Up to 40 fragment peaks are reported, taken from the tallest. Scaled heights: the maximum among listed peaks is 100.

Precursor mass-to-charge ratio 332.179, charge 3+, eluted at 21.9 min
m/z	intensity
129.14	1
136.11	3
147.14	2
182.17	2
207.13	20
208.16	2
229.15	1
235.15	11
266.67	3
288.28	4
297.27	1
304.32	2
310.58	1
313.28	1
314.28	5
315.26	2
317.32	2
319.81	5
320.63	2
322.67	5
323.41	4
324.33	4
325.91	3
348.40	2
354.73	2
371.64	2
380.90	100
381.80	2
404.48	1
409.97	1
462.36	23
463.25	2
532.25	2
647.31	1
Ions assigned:
y5: 532.25
y5²⁺: 266.67
y6²⁺: 324.33
y7²⁺: 380.90
y8²⁺: 462.36
b2: 235.15
a2: 207.13
imm. Y: 136.11
Assignment: AYLDADKAK (fairly high)
Modified residues: none
Chemical formula: C44H71N11O15
Theoretical neutral mass: 993.5131 Da
Share of listed intensity explained: 74%
Residues the ladder does not order: A5-K9

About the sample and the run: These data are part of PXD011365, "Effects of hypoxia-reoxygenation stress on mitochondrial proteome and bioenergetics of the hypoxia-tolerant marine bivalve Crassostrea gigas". Source organism: Magallana gigas. Conditions of this sample: material: gill mitochondria; extract: phosphoprotein-enriched mitochondrial proteins. Protein cleavage by trypsin. Fragmentation = CID. Expect fragment mass errors of up to 0.5 m/z.